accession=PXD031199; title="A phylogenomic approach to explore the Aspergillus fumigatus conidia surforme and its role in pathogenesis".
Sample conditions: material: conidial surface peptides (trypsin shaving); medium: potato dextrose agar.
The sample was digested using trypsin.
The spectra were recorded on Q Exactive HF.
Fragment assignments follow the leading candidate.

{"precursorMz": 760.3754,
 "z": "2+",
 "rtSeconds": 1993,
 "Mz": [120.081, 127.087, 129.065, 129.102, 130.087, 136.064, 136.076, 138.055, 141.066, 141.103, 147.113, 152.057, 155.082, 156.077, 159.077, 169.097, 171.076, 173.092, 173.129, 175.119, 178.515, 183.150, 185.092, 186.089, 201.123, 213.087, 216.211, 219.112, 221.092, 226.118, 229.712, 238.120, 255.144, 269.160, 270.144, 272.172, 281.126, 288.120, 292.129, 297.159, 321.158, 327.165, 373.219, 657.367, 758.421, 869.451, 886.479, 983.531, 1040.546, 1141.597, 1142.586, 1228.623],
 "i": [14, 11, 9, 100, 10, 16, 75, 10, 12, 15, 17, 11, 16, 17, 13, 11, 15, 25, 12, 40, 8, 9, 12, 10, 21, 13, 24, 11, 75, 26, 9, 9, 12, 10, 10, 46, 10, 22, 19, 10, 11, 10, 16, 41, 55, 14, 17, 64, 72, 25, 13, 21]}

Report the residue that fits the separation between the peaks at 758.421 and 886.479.
The interval measures 128.058 and matches glutamine (Q), residue mass 128.059.

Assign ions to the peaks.
175.12 → y1
272.17 → y2
373.22 → y3
657.37 → y6
758.42 → y7
886.48 → y8
983.53 → y9
1040.55 → y10
1141.60 → y11
1228.62 → y12
221.09 → b2
292.13 → b3
255.14 → y2-NH3
869.45 → y8-NH3
127.09 → int GP-CO
129.07 → int GA
141.07 → int AS-H2O
155.08 → int GP
159.08 → int AS
226.12 → int PQ
327.17 → int PQT
136.08 → imm(Y)

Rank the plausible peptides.
YGASTGPQTGINTPR, 99%

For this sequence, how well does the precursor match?
The m/z should be 760.3786 in theory, so the error is -4.2 ppm.

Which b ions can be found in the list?
b2 and b3.